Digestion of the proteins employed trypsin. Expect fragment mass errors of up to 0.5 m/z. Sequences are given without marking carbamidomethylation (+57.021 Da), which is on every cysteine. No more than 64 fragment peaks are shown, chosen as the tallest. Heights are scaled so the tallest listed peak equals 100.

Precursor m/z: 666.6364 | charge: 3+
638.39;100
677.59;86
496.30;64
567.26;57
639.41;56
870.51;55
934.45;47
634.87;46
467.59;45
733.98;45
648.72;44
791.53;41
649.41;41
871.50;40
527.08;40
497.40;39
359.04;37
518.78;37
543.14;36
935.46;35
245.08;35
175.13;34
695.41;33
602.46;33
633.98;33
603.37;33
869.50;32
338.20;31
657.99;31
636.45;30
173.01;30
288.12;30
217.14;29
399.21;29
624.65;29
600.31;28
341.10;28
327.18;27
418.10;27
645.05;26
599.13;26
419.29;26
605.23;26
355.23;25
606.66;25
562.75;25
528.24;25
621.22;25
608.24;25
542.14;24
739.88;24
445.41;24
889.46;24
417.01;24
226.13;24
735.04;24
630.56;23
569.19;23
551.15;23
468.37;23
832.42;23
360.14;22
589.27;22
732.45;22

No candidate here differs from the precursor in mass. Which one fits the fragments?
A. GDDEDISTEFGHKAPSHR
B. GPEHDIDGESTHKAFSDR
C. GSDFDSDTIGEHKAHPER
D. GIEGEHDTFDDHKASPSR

Candidate A: GDDEDISTEFGHKAPSHR. How many b and y ions does each candidate match? 18 for A, 5 for B, 3 for C and 7 for D.

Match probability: 99%
Fragment ions:
* 173.01 = b2
* 175.13 = y1
* 288.12 = b3
* 399.21 = y3
* 445.41 = y8++
* 496.30 = y4
* 518.78 = y9++
* 567.26 = y5
* 633.98 = y11++
* 645.05 = b6
* 677.59 = y12++
* 695.41 = y6
* 732.45 = b7
* 733.98 = y13++
* 791.53 = y14++
* 832.42 = y7
* 889.46 = y8